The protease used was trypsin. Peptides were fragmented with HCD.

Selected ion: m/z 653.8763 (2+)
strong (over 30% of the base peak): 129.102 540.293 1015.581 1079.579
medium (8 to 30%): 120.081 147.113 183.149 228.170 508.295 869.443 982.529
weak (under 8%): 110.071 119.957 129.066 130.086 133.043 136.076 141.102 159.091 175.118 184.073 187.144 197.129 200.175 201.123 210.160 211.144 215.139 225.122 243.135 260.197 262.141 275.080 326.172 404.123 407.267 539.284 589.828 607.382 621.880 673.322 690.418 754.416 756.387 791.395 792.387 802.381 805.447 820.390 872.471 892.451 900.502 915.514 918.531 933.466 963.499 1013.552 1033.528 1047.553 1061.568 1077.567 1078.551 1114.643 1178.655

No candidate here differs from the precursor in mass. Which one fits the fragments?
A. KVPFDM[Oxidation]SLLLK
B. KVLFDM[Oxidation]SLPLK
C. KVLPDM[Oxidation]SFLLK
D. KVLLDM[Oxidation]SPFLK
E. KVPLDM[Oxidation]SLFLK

Pick E, KVPLDM[Oxidation]SLFLK.

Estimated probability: 0.99
Labelled peaks: 147.11 = y1, 260.20 = y2, 407.27 = y3, 607.38 = y5, 754.42 = y6, 869.44 = y7, 982.53 = y8, 1079.58 = y9, 540.29 = y9(2+), 1178.66 = y10, 589.83 = y10(2+), 228.17 = b2, 1047.55 = b9, 129.10 = y1-H2O, 130.09 = y1-NH3, 690.42 = y6-CH4SO, 805.45 = y7-CH4SO, 918.53 = y8-CH4SO, 1015.58 = y9-CH4SO, 1061.57 = y9-H2O, 508.30 = y9-CH4SO(2+), 1114.64 = y10-CH4SO, 210.16 = b2-H2O, 211.14 = b2-NH3, 200.18 = a2, 621.88 = parent-CH4SO(2+), 197.13 = int. VP, 201.12 = int. SL, 326.17 = int. PLD, 673.32 = int. PLDM[Oxidation]SL, 120.08 = imm. F